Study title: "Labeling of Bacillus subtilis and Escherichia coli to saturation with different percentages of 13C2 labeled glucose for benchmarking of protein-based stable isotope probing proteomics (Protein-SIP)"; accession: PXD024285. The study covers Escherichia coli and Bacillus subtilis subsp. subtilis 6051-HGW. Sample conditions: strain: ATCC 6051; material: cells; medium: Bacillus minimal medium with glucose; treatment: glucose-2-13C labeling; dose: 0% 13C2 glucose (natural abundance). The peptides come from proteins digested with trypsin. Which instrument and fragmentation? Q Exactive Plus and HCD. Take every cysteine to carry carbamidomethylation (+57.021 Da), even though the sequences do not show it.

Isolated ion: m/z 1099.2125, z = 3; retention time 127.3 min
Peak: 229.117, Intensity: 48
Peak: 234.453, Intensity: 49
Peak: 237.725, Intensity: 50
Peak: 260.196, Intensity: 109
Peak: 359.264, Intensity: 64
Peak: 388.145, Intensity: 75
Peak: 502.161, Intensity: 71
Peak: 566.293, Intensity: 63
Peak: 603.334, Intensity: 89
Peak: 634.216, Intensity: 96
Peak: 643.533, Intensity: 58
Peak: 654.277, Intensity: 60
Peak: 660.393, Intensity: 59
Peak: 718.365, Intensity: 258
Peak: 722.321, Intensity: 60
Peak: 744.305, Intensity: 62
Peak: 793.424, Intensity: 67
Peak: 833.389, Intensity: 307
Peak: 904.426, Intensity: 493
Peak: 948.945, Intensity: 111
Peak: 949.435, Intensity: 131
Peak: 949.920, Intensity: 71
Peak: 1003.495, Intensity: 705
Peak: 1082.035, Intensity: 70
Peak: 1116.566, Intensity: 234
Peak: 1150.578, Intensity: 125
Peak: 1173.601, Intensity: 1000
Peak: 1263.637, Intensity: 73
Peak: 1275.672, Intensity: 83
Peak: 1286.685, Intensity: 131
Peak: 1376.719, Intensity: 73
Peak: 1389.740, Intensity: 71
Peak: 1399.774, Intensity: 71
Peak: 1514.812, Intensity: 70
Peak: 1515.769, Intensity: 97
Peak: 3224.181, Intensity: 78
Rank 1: NGDTMDIDEIVQHLSIDLLGIVADDDEVIK (prob. 0.90)
Molecular formula: C141H231N35O53S | Precursor error: -0.6 ppm | Bond coverage: 14 of 29 | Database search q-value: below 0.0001 | Precursor neutral mass: 3294.616 Da | Residues the ladder does not order: N1-T4, M5-D6, I7-I16, D26-E27, I29-K30
Peak annotations:
Peak: 229.117, Intensity: 48 (int DI)
Peak: 234.453, Intensity: 49 (?)
Peak: 237.725, Intensity: 50 (?)
Peak: 260.196, Intensity: 109 (y2)
Peak: 359.264, Intensity: 64 (y3)
Peak: 388.145, Intensity: 75 (b4)
Peak: 502.161, Intensity: 71 (b5-NH3)
Peak: 566.293, Intensity: 63 (?)
Peak: 603.334, Intensity: 89 (y5)
Peak: 634.216, Intensity: 96 (b6)
Peak: 643.533, Intensity: 58 (?)
Peak: 654.277, Intensity: 60 (?)
Peak: 660.393, Intensity: 59 (?)
Peak: 718.365, Intensity: 258 (y6)
Peak: 722.321, Intensity: 60 (?)
Peak: 744.305, Intensity: 62 (?)
Peak: 793.424, Intensity: 67 (?)
Peak: 833.389, Intensity: 307 (y7)
Peak: 904.426, Intensity: 493 (y8)
Peak: 948.945, Intensity: 111 (b17++)
Peak: 949.435, Intensity: 131 (?)
Peak: 949.920, Intensity: 71 (?)
Peak: 1003.495, Intensity: 705 (y9)
Peak: 1082.035, Intensity: 70 (b20-NH3++)
Peak: 1116.566, Intensity: 234 (y10)
Peak: 1150.578, Intensity: 125 (?)
Peak: 1173.601, Intensity: 1000 (y11)
Peak: 1263.637, Intensity: 73 (?)
Peak: 1275.672, Intensity: 83 (?)
Peak: 1286.685, Intensity: 131 (y12)
Peak: 1376.719, Intensity: 73 (?)
Peak: 1389.740, Intensity: 71 (?)
Peak: 1399.774, Intensity: 71 (y13)
Peak: 1514.812, Intensity: 70 (y14)
Peak: 1515.769, Intensity: 97 (?)
Peak: 3224.181, Intensity: 78 (?)